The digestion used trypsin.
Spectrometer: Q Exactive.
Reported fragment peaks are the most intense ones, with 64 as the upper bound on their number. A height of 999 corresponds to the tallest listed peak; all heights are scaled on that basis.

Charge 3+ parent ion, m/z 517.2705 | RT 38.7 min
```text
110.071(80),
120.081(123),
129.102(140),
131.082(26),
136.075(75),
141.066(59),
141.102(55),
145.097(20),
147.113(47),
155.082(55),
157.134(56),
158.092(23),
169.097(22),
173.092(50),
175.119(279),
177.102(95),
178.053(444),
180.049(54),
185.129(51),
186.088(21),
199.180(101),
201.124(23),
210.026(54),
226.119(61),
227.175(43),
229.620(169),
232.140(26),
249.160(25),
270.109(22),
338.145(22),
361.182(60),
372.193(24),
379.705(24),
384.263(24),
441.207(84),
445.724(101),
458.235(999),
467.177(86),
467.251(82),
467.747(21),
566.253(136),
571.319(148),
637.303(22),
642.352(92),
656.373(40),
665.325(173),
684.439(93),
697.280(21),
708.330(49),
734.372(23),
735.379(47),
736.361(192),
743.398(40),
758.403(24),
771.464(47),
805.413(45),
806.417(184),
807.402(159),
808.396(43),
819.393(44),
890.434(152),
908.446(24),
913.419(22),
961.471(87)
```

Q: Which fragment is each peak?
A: immonium H = 110.07; PA-CO internal = 141.10; AI-CO internal = 157.13; y1-NH3 = 158.09; PA internal = 169.10; a2 = 173.09; y1 = 175.12; AI internal = 185.13; y4++ = 229.62; b3 = 338.15; y3 = 361.18; y4-NH3 = 441.21; b9-H2O++ = 445.72; y4 = 458.24; b5 = 566.25; y5 = 571.32; y6 = 642.35; b6 = 665.33; b7 = 736.36; y7 = 743.40; b8 = 807.40; b9-H2O = 890.43; b9 = 908.45; b10-H2O = 961.47

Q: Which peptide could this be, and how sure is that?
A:
1) AEHEVVAATAIPADR: secure